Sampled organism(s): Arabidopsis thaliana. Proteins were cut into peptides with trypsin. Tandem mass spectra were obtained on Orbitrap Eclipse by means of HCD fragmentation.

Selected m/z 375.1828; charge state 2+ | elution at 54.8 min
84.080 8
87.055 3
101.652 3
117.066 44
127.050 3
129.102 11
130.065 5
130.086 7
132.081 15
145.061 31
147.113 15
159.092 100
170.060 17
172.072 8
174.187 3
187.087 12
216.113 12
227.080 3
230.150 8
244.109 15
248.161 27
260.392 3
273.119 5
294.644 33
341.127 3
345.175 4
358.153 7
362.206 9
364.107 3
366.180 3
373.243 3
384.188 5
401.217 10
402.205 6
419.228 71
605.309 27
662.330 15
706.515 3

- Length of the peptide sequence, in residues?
  Length: 7 residues.

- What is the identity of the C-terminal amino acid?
  K, that is, lysine.

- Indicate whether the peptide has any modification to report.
  None to report.

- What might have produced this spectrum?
  SGWGNTK
Probability correct: 0.99
Runners-up: none close

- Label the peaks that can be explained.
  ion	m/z
immonium W	159.09
y4	419.23
a2	117.07
y5-NH3++	294.64
b2	145.06
y5	605.31
y2	248.16
y6	662.33
y1	147.11
internal GW	244.11
internal GW-CO	216.11
y1-H2O	129.10
y4-H2O	401.22
y3	362.21
internal GN	172.07
immonium K-NH3	84.08
y2-H2O	230.15
y1-NH3	130.09
internal WGN	358.15
y4-NH3	402.21
internal GNT	273.12
y3-NH3	345.18
b2-H2O	127.05
precursor-H2O++	366.18
immonium N	87.06